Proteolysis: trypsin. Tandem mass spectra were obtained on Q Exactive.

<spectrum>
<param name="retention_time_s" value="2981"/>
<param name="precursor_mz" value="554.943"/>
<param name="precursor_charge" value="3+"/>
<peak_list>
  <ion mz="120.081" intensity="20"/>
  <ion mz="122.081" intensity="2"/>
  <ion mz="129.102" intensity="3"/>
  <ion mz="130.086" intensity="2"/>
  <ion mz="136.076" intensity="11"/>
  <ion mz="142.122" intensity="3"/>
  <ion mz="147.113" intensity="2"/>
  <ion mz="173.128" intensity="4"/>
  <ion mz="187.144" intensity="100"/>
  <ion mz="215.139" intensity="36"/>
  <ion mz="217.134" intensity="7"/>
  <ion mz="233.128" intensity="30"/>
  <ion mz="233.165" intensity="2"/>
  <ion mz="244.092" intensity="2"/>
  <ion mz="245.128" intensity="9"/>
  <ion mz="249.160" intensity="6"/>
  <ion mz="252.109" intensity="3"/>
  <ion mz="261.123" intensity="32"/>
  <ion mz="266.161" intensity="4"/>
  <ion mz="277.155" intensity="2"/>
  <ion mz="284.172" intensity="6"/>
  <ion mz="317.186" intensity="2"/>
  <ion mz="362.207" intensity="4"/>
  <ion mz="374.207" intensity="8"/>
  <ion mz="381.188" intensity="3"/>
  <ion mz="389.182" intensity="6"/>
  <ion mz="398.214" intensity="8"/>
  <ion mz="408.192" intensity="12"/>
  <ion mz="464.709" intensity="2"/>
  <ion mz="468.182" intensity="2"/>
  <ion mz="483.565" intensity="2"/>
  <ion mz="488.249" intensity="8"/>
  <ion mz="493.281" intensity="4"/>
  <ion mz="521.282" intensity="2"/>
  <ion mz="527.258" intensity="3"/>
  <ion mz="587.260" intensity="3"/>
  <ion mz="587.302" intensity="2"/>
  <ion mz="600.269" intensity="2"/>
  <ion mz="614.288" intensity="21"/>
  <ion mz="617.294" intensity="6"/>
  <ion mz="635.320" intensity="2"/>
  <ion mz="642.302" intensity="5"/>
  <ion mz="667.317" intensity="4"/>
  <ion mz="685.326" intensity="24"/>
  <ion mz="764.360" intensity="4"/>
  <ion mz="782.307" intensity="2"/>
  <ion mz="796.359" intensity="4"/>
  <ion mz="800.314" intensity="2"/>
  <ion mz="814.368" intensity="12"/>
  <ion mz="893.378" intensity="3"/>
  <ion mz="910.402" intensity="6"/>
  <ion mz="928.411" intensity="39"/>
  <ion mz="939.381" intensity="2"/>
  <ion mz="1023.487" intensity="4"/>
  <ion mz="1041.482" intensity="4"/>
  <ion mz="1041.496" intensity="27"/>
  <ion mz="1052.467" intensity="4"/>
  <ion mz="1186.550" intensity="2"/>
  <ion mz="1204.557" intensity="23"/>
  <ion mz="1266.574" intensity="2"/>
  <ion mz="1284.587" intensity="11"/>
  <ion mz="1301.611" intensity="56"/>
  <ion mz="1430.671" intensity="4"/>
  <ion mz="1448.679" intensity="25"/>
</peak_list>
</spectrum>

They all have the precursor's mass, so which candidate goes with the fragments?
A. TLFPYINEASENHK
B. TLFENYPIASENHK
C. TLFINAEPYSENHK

Which one? A, TLFPYINEASENHK. Matched b and y ions per candidate: 15 for A, 10 for B and 10 for C.

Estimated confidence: confident, 99%
Annotated peaks: 147.113 -> y1, 284.172 -> y2, 398.214 -> y3, 527.258 -> y4, 614.288 -> y5, 685.326 -> y6, 814.368 -> y7, 928.411 -> y8, 464.709 -> y8++, 1041.496 -> y9, 1204.557 -> y10, 1301.611 -> y11, 1448.679 -> y12, 483.565 -> y12+++, 215.139 -> b2, 362.207 -> b3, 129.102 -> y1-H2O, 130.086 -> y1-NH3, 266.161 -> y2-H2O, 381.188 -> y3-NH3, 667.317 -> y6-H2O, 796.359 -> y7-H2O, 910.402 -> y8-H2O, 1023.487 -> y9-H2O, 1186.550 -> y10-H2O, 1284.587 -> y11-NH3, 642.302 -> y11-H2O++, 1430.671 -> y12-H2O, 187.144 -> a2, 217.134 -> int. FP-CO, 233.128 -> int. PY-CO, 244.092 -> int. NE, 245.128 -> int. FP, 249.160 -> int. YI-CO, 252.109 -> int. NH, 261.123 -> int. PY, 277.155 -> int. YI, 374.207 -> int. PYI, 408.192 -> int. FPY, 468.182 -> int. SENH, 488.249 -> int. PYIN, 617.294 -> int. PYINE, 120.081 -> Imm-F, 136.076 -> Imm-Y